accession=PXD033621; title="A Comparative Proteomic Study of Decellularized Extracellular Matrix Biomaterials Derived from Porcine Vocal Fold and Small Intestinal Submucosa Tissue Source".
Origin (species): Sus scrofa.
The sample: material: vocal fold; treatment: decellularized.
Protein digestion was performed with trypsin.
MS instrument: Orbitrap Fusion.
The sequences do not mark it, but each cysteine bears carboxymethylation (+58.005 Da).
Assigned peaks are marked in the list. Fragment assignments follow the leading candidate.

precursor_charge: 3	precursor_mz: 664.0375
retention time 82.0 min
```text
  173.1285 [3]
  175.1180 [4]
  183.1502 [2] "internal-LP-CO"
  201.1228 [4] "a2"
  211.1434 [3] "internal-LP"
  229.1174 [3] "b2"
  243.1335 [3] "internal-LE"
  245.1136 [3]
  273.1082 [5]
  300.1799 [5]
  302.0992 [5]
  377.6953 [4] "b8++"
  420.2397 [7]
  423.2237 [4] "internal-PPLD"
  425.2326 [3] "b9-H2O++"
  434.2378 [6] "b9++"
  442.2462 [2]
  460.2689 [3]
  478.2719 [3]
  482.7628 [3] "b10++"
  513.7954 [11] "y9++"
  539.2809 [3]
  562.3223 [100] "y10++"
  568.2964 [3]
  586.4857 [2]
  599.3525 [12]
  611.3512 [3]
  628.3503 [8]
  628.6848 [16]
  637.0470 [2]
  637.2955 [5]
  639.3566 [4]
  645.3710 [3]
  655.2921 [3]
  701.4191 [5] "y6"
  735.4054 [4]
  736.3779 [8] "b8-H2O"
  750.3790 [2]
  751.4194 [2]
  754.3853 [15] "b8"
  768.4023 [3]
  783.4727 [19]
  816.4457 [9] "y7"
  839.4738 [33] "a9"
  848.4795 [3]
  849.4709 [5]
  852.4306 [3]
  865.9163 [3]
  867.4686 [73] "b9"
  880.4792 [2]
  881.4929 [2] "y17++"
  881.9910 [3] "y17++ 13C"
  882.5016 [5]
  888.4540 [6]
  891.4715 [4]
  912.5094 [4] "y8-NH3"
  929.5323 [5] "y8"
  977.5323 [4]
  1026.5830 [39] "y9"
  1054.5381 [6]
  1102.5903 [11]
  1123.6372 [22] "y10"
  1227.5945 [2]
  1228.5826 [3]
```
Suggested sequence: VEGRPGASLPPLDLQALEK 99%
PTMs: none
Precursor error: +0.6 ppm
Neutral mass: 1989.091 Da
Stretches of unproven order: V1-E2, G3-S8, L14-K19